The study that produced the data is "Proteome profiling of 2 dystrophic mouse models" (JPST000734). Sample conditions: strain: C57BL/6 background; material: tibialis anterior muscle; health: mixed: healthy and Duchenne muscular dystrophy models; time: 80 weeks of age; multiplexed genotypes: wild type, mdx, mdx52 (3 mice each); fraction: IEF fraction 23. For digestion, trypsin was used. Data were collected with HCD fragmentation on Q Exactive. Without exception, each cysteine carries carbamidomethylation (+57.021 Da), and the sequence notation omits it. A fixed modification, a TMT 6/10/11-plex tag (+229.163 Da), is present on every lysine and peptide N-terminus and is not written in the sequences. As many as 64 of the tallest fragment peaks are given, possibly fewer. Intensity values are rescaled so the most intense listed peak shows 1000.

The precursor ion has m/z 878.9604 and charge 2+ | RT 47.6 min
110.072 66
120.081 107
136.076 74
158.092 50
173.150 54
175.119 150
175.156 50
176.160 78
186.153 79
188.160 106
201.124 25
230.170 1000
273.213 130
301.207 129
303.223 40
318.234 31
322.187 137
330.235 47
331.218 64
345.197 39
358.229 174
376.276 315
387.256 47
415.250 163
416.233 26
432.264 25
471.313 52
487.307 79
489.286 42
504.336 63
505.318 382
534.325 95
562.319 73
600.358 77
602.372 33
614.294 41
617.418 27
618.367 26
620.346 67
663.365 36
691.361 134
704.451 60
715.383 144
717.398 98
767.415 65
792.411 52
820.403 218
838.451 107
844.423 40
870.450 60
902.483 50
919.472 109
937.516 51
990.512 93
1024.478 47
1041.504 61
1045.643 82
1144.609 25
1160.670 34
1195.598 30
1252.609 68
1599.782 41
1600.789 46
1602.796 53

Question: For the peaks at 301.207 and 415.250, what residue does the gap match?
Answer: It works out to 114.043, which fits asparagine (N) (residue mass 114.043).

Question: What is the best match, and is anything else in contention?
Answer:
* ANFEEVAFDEK (99%)

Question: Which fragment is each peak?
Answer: 120.081 is imm. F; 230.170 is cleaved tag; 273.213 is a1+; 301.207 is b1+; 376.276 is y1+; 387.256 is a2+; 415.250 is b2+; 487.307 is y2-H2O+; 505.318 is y2+; 534.325 is a3+; 562.319 is b3+; 620.346 is y3+; 663.365 is a4+; 691.361 is b4+; 767.415 is y4+; 792.411 is a5+; 820.403 is b5+; 838.451 is y5+; 870.450 is p-NH3++; 919.472 is b6+; 937.516 is y6+; 990.512 is b7+; 1195.598 is y8+; 1252.609 is b9+

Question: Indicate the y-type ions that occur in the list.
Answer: y1, y2, y3, y4, y5, y6 and y8.

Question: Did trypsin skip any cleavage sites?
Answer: Zero missed sites.